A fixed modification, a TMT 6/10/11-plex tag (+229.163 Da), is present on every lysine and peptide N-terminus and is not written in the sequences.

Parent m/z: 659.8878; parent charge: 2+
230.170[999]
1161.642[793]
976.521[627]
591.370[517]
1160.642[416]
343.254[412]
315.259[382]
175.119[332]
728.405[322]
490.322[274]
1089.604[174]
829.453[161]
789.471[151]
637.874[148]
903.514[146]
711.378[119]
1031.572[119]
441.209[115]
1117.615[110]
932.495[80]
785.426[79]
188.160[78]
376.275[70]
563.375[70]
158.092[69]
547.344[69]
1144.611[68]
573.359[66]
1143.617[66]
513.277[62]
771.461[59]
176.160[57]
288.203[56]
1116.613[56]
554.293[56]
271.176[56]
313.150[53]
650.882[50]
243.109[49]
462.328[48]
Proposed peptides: {"IFTPTNQIR": "very high"}
Modified residues: only the fixed ones; Calculated mass: 1317.7608 Da; Mass error: +0.2 ppm; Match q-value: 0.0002; Observed mass: 1317.761 Da
Ions assigned:
y1 +R 175.119
y2 +I 288.203
y6 728.405
y7 +T 829.453
y8 +F 976.521
b1 +I 343.254
b2 +F 490.322
b3 +T 591.370
b5 +PT 789.471
b6 +N 903.514
b7 +Q 1031.572
y1-NH3 158.092
y2-NH3 271.176
y4-NH3 513.277
y6-NH3 711.378
b3-H2O 573.359
b5-H2O 771.461
a1 315.259
a2 462.328
a3 563.375
precursor-H2O(2+) 650.882
int. NQ 243.109
int. PTN 313.150
int. PTNQ 441.209
int. PTNQI 554.293
cleaved tag 230.170

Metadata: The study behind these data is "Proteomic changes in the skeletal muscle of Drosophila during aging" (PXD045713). The sample under study is from Drosophila melanogaster. Sample conditions: run type: fraction series; strain: w1118; material: thorax (skeletal muscle), male; mixed conditions: age 1 week and 8 weeks; fraction: 9. Digestion: trypsin. Recorded with HCD fragmentation (instrument: Orbitrap Fusion).